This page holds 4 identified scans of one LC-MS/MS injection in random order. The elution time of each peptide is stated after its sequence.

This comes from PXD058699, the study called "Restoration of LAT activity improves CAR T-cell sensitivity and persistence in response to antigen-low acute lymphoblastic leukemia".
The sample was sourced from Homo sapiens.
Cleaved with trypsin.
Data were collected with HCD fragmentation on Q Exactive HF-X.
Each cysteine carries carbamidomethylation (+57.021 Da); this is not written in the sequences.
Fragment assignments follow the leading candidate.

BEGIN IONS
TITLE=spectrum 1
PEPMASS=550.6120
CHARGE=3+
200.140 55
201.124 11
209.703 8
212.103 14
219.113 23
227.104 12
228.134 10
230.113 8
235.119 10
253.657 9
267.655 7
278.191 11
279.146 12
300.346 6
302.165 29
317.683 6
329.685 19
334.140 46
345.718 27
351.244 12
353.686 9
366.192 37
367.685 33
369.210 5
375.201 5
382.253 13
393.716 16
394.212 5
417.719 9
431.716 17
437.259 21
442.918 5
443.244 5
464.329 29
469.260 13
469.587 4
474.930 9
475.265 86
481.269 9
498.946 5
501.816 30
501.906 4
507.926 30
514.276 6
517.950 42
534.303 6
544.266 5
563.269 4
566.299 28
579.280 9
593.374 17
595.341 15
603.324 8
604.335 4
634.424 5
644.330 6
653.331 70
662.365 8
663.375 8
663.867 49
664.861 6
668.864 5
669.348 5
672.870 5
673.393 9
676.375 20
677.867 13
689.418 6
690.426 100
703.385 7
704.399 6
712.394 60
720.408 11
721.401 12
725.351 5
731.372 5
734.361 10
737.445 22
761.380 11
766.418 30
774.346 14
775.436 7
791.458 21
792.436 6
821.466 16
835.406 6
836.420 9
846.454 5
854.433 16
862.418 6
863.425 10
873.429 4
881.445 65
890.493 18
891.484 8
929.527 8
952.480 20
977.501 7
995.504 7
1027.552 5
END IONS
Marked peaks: 351.244 -> y3 +GLR[Label:13C(6)], 464.329 -> y4 +L, 593.374 -> y5 +E, 690.426 -> y6 +P, 345.718 -> y6^2+, 821.466 -> y7 +M, 563.269 -> y9^2+ +HS[Phospho], 644.330 -> y10^2+ +R[Label:13C(6)], 761.380 -> y12^2+ +PH, 507.926 -> y12^3+, 662.365 -> b6, 673.393 -> y6-NH3, 890.493 -> y8-H3PO4, 1027.552 -> y9-H3PO4, 514.276 -> y9-H3PO4^2+, 595.341 -> y10-H3PO4^2+, 663.867 -> y11-H3PO4^2+, 712.394 -> y12-H3PO4^2+, 731.372 -> b7-H3PO4, 366.192 -> b7-H3PO4^2+, 862.418 -> b8-H3PO4, 431.716 -> b8-H3PO4^2+, 517.950 -> precursor-H3PO4^3+, 534.303 -> int PHR[Label:13C(6)]H
Proposed peptides:
- GAPHR[Label:13C(6)]HS[Phospho]MPELGLR[Label:13C(6)]: 99%
Retention time: 47.4 min

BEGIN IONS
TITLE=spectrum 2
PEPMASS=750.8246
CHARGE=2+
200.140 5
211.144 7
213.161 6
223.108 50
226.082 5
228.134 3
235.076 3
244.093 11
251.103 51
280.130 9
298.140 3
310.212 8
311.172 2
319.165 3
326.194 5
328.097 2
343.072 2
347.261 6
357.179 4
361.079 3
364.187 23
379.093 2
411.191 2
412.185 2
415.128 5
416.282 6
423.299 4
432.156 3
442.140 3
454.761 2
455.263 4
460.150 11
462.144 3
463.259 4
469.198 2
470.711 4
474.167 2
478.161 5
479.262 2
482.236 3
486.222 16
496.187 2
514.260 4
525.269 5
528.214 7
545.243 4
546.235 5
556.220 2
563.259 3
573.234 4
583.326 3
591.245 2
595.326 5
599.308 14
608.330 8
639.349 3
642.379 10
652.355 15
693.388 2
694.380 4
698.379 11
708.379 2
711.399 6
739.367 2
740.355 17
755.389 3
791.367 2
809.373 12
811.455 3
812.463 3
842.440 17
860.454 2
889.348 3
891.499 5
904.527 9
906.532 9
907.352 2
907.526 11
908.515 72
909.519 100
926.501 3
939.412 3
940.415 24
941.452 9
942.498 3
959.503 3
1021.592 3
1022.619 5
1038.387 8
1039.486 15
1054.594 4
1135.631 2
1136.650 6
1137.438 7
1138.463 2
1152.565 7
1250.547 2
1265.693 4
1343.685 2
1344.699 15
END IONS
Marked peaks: 347.261 -> y3 +PVK[Label:2H(4)], 514.260 -> y4 +S[Phospho], 740.355 -> y6 +PE, 907.352 -> y7 +S[Phospho], 1038.387 -> y8 +M, 1250.547 -> y10 +IV, 251.103 -> b2 +SY, 364.187 -> b3 +I, 463.259 -> b4 +V, 416.282 -> y4-H3PO4, 642.379 -> y6-H3PO4, 809.373 -> y7-H3PO4, 889.348 -> y7-H2O, 940.415 -> y8-H3PO4, 470.711 -> y8-H3PO4^2+, 1039.486 -> y9-H3PO4, 1152.565 -> y10-H3PO4, 223.108 -> a2
Proposed peptides:
- SYIVMS[Phospho]PES[Phospho]PVK[Label:2H(4)]: 99%
Retention time: 87.7 min

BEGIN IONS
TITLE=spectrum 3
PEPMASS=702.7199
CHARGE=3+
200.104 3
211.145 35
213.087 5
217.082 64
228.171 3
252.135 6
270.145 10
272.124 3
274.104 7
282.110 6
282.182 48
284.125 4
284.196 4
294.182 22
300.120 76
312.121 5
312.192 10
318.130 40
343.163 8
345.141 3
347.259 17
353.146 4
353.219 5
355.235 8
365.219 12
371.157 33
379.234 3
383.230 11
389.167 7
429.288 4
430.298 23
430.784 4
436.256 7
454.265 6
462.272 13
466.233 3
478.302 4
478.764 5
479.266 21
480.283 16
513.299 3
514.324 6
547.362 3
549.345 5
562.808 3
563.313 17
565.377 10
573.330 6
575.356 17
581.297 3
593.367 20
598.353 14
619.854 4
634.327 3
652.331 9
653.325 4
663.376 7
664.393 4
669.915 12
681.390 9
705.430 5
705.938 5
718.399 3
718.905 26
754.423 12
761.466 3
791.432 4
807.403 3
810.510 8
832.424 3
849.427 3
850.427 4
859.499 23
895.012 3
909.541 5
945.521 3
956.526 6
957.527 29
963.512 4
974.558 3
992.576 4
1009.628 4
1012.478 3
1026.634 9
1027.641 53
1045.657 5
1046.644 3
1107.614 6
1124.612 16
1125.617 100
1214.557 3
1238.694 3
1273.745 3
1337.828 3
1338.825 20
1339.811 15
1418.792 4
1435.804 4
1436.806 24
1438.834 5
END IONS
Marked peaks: 347.259 -> y3 +PVK[Label:2H(4)], 957.527 -> y8, 479.266 -> y8^2+, 1125.617 -> y10 +PA, 563.313 -> y10^2+, 1238.694 -> y11 +I, 619.854 -> y11^2+, 1436.806 -> y13 +PT, 718.905 -> y13^2+, 754.423 -> y14^2+ +A, 859.499 -> y16^2+ +PL, 895.012 -> y17^2+ +A, 217.082 -> b2 +SE, 318.130 -> b3 +T, 389.167 -> b4 +A, 430.298 -> y4-H3PO4, 1027.641 -> y10-H3PO4, 1107.614 -> y10-H2O, 514.324 -> y10-H3PO4^2+, 1338.825 -> y13-H3PO4, 1418.792 -> y13-H2O, 669.915 -> y13-H3PO4^2+, 705.430 -> y14-H3PO4^2+, 810.510 -> y16-H3PO4^2+, 300.120 -> b3-H2O, 371.157 -> b4-H2O, 581.297 -> b6-H2O, 652.331 -> b7-H2O, 850.427 -> b9-H2O, 963.512 -> b10-H2O, 211.145 -> int PL, 252.135 -> int TAP-H2O, 270.145 -> int TAP, 282.182 -> int APL, 294.182 -> int PTI-H2O, 312.192 -> int PTI, 353.219 -> int APLA, 379.234 -> int PLAP, 383.230 -> int TAPL, 466.233 -> int PAPAE, 480.283 -> int PLAPT, 593.367 -> int PLAPTI, 598.353 -> int PAPAEK[Label:2H(4)], 705.938 -> y14-H3PO4^2+ M+1
Proposed peptides:
- SETAPLAPTIPAPAEK[Label:2H(4)]T[Phospho]PVK[Label:2H(4)]: 99%
Retention time: 72.5 min

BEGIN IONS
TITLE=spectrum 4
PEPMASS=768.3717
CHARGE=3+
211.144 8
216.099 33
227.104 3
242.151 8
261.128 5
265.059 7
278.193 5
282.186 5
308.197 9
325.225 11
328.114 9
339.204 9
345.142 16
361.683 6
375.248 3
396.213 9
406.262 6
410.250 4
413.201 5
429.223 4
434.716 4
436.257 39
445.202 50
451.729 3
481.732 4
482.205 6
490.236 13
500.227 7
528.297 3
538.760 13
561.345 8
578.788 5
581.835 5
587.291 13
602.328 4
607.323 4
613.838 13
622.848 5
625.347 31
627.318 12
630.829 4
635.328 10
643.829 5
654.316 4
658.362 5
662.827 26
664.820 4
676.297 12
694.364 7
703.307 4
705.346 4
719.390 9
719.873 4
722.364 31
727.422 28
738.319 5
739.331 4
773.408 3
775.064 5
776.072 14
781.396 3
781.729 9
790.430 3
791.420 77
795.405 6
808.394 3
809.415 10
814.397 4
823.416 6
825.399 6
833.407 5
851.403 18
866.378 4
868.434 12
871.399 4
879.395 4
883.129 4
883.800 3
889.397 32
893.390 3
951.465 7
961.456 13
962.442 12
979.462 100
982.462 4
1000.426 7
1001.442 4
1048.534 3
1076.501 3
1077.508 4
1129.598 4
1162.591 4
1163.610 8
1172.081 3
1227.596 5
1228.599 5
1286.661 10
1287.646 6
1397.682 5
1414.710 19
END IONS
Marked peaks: 282.186 -> y2 +TR[Label:13C(6)], 429.223 -> y3 +M[Oxidation], 528.297 -> y4 +V, 625.347 -> y5 +P, 889.397 -> y7 +PS[Phospho], 445.202 -> y7^2+, 1227.596 -> y10 +PLQ, 662.827 -> y11^2+ +P, 242.151 -> b2 +LQ, 635.328 -> b5 +QQH, 722.364 -> b6 +S, 361.683 -> b6^2+, 851.403 -> b7 +E, 979.462 -> b8 +Q, 490.236 -> b8^2+, 538.760 -> b9^2+ +P, 587.291 -> b10^2+ +P, 1286.661 -> b11 +L, 643.829 -> b11^2+, 1414.710 -> b12 +Q, 561.345 -> y5-CH4SO, 694.364 -> y6-H3PO4, 791.420 -> y7-H3PO4, 825.399 -> y7-CH4SO, 396.213 -> y7-H3PO4^2+, 413.201 -> y7-CH4SO^2+, 1000.426 -> y8-NH3, 500.227 -> y8-H2O^2+, 613.838 -> y11-H3PO4^2+, 630.829 -> y11-CH4SO^2+, 654.316 -> y11-NH3^2+, 961.456 -> b8-H2O, 962.442 -> b8-NH3, 1397.682 -> b12-NH3, 951.465 -> a8, 211.144 -> int PL, 265.059 -> int PS[Phospho], 308.197 -> int PPL, 339.204 -> int PLQ, 345.142 -> int SEQ, 436.257 -> int QPPL, 1228.599 -> y10 M+1
Proposed peptides:
- LQQQHSEQPPLQPS[Phospho]PVM[Oxidation]TR[Label:13C(6)]: 99%
Retention time: 49.0 min